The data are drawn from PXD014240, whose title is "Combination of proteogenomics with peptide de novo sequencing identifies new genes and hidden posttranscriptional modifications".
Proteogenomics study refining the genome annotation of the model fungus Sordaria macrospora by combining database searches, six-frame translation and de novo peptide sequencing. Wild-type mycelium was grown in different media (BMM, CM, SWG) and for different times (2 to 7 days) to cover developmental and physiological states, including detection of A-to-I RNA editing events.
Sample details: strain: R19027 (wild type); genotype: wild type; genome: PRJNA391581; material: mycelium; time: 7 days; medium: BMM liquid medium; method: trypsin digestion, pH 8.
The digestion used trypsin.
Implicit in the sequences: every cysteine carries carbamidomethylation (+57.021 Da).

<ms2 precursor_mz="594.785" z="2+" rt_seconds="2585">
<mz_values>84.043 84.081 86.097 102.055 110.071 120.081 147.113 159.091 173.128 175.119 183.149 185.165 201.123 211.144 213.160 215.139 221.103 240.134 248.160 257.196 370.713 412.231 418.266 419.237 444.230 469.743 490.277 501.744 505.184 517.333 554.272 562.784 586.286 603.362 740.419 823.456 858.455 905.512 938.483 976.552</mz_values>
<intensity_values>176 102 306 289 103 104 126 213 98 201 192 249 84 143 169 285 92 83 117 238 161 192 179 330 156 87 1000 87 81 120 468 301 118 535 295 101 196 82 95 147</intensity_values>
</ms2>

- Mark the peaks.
  y1 +R 175.119, y3 +PF 419.237, y4 +A 490.277, y5 +I 603.362, y6 +H 740.419, y6^2 370.713, y7^2 +M[+15.9949] 444.230, y8^2 +D 501.744, y7-64 823.456, y7-64^2 412.231, y8-64 938.483, y8-64^2 469.743, parent-64^2 562.784, immonium L/I 86.097, immonium H 110.071, immonium F 120.081, immonium W 159.091

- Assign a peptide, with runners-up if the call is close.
  WDM[+15.9949]HIAPFR (99%)

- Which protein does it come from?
  Multicopper oxidase (SMACR_03042, A0A8S8ZTW7), residues 533 to 541.

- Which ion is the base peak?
  m/z 490.277 is labelled y4, which refers to the last 4 residues (APFR), charge 1+.